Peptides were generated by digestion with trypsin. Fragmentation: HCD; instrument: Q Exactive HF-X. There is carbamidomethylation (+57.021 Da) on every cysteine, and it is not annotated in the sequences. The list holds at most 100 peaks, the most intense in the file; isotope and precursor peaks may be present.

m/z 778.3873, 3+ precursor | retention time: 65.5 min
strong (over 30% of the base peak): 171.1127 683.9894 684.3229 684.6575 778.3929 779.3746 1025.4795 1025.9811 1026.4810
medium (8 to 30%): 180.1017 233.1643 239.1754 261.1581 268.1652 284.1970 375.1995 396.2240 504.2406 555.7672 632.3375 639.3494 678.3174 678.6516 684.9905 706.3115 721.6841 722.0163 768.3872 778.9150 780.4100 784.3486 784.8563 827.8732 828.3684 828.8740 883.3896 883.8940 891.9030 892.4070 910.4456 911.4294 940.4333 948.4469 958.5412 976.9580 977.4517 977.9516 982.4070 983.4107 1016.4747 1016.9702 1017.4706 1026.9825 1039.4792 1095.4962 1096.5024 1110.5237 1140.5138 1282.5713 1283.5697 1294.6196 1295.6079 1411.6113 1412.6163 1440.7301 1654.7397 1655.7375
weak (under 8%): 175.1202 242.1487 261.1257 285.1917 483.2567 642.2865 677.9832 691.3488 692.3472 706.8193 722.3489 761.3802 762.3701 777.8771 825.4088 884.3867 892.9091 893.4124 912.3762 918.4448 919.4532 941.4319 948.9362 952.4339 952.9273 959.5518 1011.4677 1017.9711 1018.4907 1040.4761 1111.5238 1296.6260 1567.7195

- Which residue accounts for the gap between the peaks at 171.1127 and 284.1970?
  A difference of 113.0843 is observed; it matches leucine or isoleucine (L/I), residue mass 113.0841.

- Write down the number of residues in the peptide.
  It has 22 residues.

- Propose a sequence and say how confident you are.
  VALPGLQSGVEGDAEMFKENNK (confidence 99%)

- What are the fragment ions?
  261.1581 -> y2; 375.1995 -> y3; 504.2406 -> y4; 632.3375 -> y5; 910.4456 -> y7; 1039.4792 -> y8; 1110.5237 -> y9; 555.7672 -> y9²⁺; 1282.5713 -> y11; 1411.6113 -> y12; 706.3115 -> y12²⁺; 1567.7195 -> y14; 784.3486 -> y14²⁺; 1654.7397 -> y15; 827.8732 -> y15²⁺; 891.9030 -> y16²⁺; 948.4469 -> y17²⁺; 976.9580 -> y18²⁺; 1025.4795 -> y19²⁺; 683.9894 -> y19³⁺; 721.6841 -> y20³⁺; 171.1127 -> b2; 284.1970 -> b3; 762.3701 -> y6-NH3; 883.3896 -> y16-NH3²⁺; 1016.4747 -> y19-H2O²⁺; 1016.9702 -> y19-NH3²⁺; 242.1487 -> int LQ; 268.1652 -> int LPG; 396.2240 -> int PGLQ; 483.2567 -> int PGLQS; 684.3229 -> y19³⁺ isotope; 684.6575 -> y19³⁺ 2nd isotope; 684.9905 -> y19³⁺ 3rd isotope; 706.8193 -> y12²⁺ isotope; 722.0163 -> y20³⁺ isotope; 722.3489 -> y20³⁺ 2nd isotope; 784.8563 -> y14²⁺ isotope; 828.3684 -> y15²⁺ isotope; 828.8740 -> y15²⁺ 2nd isotope; 883.8940 -> y16-NH3²⁺ isotope; 892.4070 -> y16²⁺ isotope; 892.9091 -> y16²⁺ 2nd isotope; 893.4124 -> y16²⁺ 3rd isotope; 977.4517 -> y18²⁺ isotope; 977.9516 -> y18²⁺ 2nd isotope; 1017.4706 -> y19-NH3²⁺ isotope; 1017.9711 -> y19-NH3²⁺ 2nd isotope; 1025.9811 -> y19²⁺ isotope; 1026.4810 -> y19²⁺ 2nd isotope; 1026.9825 -> y19²⁺ 3rd isotope; 1040.4761 -> y8 isotope; 1111.5238 -> y9 isotope; 1283.5697 -> y11 isotope; 1412.6163 -> y12 isotope; 1655.7375 -> y15 isotope